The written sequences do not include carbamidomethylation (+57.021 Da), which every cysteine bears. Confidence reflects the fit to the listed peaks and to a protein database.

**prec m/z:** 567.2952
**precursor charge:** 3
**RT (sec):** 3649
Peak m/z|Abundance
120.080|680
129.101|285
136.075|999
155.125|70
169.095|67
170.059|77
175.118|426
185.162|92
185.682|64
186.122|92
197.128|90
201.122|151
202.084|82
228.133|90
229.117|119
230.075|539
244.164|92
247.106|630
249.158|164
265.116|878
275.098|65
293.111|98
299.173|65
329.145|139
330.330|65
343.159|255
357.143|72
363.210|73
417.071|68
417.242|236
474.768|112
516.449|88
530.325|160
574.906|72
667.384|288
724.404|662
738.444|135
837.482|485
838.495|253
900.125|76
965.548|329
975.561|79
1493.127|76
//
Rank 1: EYLDNVQLGHILER isolated at M+1 (80%); alternatively EYLDN[Deamidated]VQLGHILER (5%)
Either deamidation, or the instrument picked a heavier isotope.
Protein's organism: Homo sapiens
Neutral mass: 1698.864 Da (M+1 peak)
Peak assignments for the first candidate: [(136.075, "Imm-Y"), (175.118, "y(1)"), (201.122, "int. LD-CO"), (228.133, "int. VQ"), (229.117, "int. LD"), (230.075, "int. DN"), (265.116, "a(2)"), (275.098, "b(2)-H2O"), (293.111, "b(2)"), (329.145, "int. DNV"), (343.159, "int. LDN"), (417.242, "y(3)"), (474.768, "y(8)-NH3 2+"), (530.325, "y(4)"), (667.384, "y(5)"), (724.404, "y(6)"), (837.482, "y(7)"), (965.548, "y(8)")]

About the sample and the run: This one is from Homo sapiens. Sample conditions: strain: HEK293; material: NOX4 co-immunoprecipitate from cell lysate; treatment: bait: anti-NOX4 antibody; mixed: NOX4 overexpressing versus control HEK293 cells; fraction: gel slice 08. The digesting enzyme was trypsin. Tandem mass spectra were obtained by HCD.